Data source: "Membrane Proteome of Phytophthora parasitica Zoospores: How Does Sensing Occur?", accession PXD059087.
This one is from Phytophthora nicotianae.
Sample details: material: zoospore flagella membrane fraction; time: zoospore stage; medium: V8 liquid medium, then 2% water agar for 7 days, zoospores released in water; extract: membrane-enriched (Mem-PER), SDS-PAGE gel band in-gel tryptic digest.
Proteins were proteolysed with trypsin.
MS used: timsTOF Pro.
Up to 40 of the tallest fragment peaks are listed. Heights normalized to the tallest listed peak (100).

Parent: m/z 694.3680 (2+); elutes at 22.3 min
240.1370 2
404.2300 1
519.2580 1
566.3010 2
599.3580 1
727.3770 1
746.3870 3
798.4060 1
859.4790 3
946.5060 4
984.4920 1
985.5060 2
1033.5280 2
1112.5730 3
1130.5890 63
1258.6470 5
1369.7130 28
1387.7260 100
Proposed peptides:
1) EKPSSLNLDAWK (confidence 99%)
Modified residues: none
Chemical formula: C62H98N16O20
Matched intensity: 82%
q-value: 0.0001
Observed mass: 1386.721 Da
Residues the ladder does not order: E1-K2, N7-L8, A10-K12
Explained peaks:
240.1370 2 b2-H2O
404.2300 1 y3
519.2580 1 y4
566.3010 2 unknown
599.3580 1 unknown
727.3770 1 unknown
746.3870 3 y6
798.4060 1 unknown
859.4790 3 y7
946.5060 4 y8
984.4920 1 b9
985.5060 2 unknown
1033.5280 2 y9
1112.5730 3 y10-H2O
1130.5890 63 y10
1258.6470 5 unknown
1369.7130 28 unknown
1387.7260 100 precursor